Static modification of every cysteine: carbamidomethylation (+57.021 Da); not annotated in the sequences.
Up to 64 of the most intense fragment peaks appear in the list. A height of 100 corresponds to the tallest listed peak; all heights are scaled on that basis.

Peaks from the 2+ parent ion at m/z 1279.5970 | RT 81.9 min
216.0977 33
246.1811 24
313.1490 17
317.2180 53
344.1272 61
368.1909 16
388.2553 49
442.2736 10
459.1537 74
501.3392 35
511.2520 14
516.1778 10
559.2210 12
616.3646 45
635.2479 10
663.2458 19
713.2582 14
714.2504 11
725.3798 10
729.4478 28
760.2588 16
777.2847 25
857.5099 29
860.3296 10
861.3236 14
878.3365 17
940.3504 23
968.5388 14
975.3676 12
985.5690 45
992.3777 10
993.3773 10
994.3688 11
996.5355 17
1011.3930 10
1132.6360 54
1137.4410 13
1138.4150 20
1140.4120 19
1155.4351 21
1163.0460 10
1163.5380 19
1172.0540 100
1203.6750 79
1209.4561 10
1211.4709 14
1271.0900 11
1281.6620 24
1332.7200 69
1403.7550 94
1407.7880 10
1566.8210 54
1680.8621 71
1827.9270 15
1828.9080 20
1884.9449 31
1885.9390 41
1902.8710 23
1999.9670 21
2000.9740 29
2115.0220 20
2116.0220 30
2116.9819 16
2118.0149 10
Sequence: TNPMDDGFNYAEAFQQLDLAAVK
Match probability: 99%
Could also be: none
PTMs: none
Mass error: -0.0 ppm
Explained intensity: 81%
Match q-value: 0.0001
From protein: Catalase-peroxidase (katG, P73911)
Protein positions: 70-92
Organism: Synechocystis sp.
Stretches of unproven order: T1-N2, V22-K23
Marked peaks: [(216.0977, "b2"), (246.1811, "y2"), (313.1490, "b3"), (317.2180, "y3"), (344.1272, "PMD internal"), (388.2553, "y4"), (459.1537, "PMDD internal"), (501.3392, "y5"), (516.1778, "PMDDG internal"), (559.2210, "b5"), (616.3646, "y6"), (663.2458, "PMDDGF internal"), (713.2582, "b7-H2O"), (729.4478, "y7"), (857.5099, "y8"), (860.3296, "b8-H2O"), (878.3365, "b8"), (968.5388, "y9-NH3"), (985.5690, "y9"), (992.3777, "b9"), (993.3773, "b9 13C"), (1132.6360, "y10"), (1137.4410, "b10-H2O"), (1138.4150, "b10-NH3"), (1155.4351, "b10"), (1163.0460, "y21-H2O++"), (1163.5380, "y21-NH3++"), (1172.0540, "y21++"), (1203.6750, "y11"), (1209.4561, "b11-NH3"), (1271.0900, "precursor-NH3++"), (1332.7200, "y12"), (1403.7550, "y13"), (1566.8210, "y14"), (1680.8621, "y15"), (1827.9270, "y16"), (1884.9449, "y17"), (1885.9390, "y17 13C"), (1999.9670, "y18"), (2000.9740, "y18 13C"), (2115.0220, "y19"), (2116.0220, "y19 13C")]

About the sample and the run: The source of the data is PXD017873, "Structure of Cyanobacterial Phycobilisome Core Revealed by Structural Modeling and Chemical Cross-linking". Sample species: Synechocystis sp. PCC 6803 substr. GT-S. Sample conditions: treatment: BS3 chemical cross-linking. The proteins were cleaved with trypsin. Spectra were acquired on Q Exactive HF.